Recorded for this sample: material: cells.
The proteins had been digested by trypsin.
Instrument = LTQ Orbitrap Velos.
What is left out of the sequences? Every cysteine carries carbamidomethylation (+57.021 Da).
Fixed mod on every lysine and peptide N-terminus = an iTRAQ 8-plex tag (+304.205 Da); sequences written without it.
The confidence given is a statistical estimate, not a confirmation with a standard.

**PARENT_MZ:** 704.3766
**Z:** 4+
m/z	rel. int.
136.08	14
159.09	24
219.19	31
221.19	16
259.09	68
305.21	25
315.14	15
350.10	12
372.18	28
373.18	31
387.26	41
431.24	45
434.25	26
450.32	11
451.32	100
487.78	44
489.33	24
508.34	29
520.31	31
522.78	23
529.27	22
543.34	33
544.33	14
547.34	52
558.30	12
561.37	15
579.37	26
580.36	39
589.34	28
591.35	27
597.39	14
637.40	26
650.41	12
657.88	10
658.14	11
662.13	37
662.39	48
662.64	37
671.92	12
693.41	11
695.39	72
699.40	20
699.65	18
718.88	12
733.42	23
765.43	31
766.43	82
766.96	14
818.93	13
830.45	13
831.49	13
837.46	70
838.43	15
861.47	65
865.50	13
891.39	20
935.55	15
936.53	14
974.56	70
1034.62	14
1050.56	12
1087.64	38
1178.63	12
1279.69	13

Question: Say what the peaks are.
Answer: 159.09: immonium W | 305.21: tag ion | 350.10: SDM[Oxidation] internal | 434.25: b1 | 451.32: y1 | 547.34: b2 | 580.36: y2 | 695.39: y3 | 733.42: b3 | 766.43: y4 | 837.46: y5 | 861.47: b4 | 936.53: y6 | 974.56: b5 | 1050.56: y7 | 1087.64: b6 | 1178.63: y9 | 1279.69: y10

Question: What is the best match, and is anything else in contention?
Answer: EIWQLISDM[Oxidation]VTGANVAADEK
Certainty: 99%
Could also be: none found